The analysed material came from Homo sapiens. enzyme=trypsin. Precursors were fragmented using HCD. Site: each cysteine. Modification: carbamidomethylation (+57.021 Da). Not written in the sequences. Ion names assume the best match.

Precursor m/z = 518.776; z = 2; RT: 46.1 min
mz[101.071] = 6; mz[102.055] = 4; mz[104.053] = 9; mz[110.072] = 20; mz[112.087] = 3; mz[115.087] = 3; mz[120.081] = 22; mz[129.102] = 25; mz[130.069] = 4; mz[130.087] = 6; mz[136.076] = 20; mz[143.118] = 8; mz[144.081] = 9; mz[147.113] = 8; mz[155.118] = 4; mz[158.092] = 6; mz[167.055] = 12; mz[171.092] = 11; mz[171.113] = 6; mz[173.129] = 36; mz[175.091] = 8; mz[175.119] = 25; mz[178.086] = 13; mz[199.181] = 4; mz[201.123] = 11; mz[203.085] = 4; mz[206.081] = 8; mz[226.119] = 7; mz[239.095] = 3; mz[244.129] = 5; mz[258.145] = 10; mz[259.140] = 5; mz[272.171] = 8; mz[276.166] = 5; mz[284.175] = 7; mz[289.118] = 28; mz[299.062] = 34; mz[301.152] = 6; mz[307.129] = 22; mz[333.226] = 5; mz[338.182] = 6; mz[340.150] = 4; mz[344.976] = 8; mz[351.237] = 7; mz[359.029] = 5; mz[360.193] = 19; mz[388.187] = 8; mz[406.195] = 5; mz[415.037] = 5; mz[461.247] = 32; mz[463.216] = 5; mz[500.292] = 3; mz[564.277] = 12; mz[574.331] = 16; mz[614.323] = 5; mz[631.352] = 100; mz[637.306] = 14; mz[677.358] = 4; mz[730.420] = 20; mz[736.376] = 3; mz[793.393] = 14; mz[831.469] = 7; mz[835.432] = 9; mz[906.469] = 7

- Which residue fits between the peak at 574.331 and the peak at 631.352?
  The match is glycine (G): gap 57.021, residue mass 57.021.

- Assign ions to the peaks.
  101.071 -> Imm-Q | 112.087 -> Imm-R-NH3 | 136.076 -> Imm-Y | 143.118 -> internal GL-CO | 158.092 -> y1-NH3 | 171.113 -> internal GL | 173.129 -> internal TV-CO | 175.119 -> y1 | 178.086 -> a1 | 201.123 -> internal TV | 206.081 -> b1 | 258.145 -> internal TVG | 259.140 -> y2-NH3 | 276.166 -> y2 | 289.118 -> b2-H2O | 307.129 -> b2 | 388.187 -> b3-H2O | 406.195 -> b3 | 461.247 -> y4 | 463.216 -> b4 | 574.331 -> y5 | 614.323 -> y6-NH3 | 631.352 -> y6 | 730.420 -> y7 | 831.469 -> y8

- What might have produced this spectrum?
  [+42.0106]-YTVGLGQTR (99%)

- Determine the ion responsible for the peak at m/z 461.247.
  For m/z 461.247, the assignment is y4: the last 4 residues (GQTR), charge 1+.